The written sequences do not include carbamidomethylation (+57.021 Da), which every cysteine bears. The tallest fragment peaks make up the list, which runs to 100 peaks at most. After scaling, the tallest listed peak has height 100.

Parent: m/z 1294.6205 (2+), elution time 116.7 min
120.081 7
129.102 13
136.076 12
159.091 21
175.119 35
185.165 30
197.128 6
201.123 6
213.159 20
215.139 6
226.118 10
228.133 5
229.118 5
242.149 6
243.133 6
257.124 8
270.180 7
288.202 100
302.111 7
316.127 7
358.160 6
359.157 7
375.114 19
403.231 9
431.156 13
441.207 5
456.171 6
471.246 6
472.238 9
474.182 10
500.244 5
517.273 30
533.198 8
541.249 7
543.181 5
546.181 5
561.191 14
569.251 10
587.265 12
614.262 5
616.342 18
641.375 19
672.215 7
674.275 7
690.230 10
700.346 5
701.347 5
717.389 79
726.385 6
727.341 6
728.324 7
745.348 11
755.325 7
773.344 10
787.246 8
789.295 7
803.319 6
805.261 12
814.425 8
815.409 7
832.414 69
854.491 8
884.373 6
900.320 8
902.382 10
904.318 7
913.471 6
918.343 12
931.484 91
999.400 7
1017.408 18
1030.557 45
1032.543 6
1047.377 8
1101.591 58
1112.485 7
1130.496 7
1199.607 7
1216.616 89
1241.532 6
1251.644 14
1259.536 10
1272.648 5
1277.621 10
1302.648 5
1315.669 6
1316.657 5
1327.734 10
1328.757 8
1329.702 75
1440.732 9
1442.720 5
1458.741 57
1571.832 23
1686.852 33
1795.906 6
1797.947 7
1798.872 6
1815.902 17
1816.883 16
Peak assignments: 175.119 = y1 +R; 288.202 = y2 +L; 403.231 = y3 +D; 517.273 = y4 +N; 616.342 = y5 +V; 717.389 = y6 +T; 832.414 = y7 +D; 931.484 = y8 +V; 1030.557 = y9 +V; 1101.591 = y10 +A; 1216.616 = y11 +D; 1329.702 = y12 +I; 1458.741 = y13 +E; 1571.832 = y14 +L; 1686.852 = y15 +D; 1815.902 = y16 +E; 213.159 = b2 +LV; 270.180 = b3 +G; 472.238 = b5 +SD; 587.265 = b6 +D; 773.344 = b7 +W; 902.382 = b8 +E; 1017.408 = b9 +D; 1130.496 = b10 +L; 1259.536 = b11 +E; 500.244 = y4-NH3; 913.471 = y8-H2O; 1199.607 = y11-NH3; 1440.732 = y13-H2O; 1798.872 = y16-NH3; 569.251 = b6-H2O; 755.325 = b7-H2O; 884.373 = b8-H2O; 999.400 = b9-H2O; 1112.485 = b10-H2O; 1241.532 = b11-H2O; 185.165 = a2; 745.348 = a7; 201.123 = internal TV; 215.139 = internal LE-CO; 229.118 = internal DL; 243.133 = internal LE; 302.111 = internal DW; 316.127 = internal WE; 358.160 = internal EDL; 359.157 = internal VGSD; 375.114 = internal GSDD; 431.156 = internal DWE; 471.246 = internal DLEI; 546.181 = internal DDWE; 159.091 = immonium W
Rank 1: LVGSDDWEDLEIDAVVDTVNDLR - 99%
Mods: none; Monoisotopic mass: 2587.2290 Da; Error: -1.0 ppm; Bonds covered: 20 of 22; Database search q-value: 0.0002; Source protein: glutathione transferase (GSTs2, A0A077D0C3); Taxon: Tenebrio molitor; Observed mass: 2587.226 Da

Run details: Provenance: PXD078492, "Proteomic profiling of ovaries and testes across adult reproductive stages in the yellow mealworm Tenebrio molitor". The sample was prepared from Tenebrio molitor. Gonad proteins digested to peptides; EASY-nLC 1200 with C18 trap and 15 cm analytical column, 120-min gradient, Q Exactive HF, data-dependent acquisition. Sample conditions: material: ovary; time: 1 days post-eclosion. Protease: trypsin. Peptides were fragmented with HCD and the spectra were recorded on Q Exactive HF.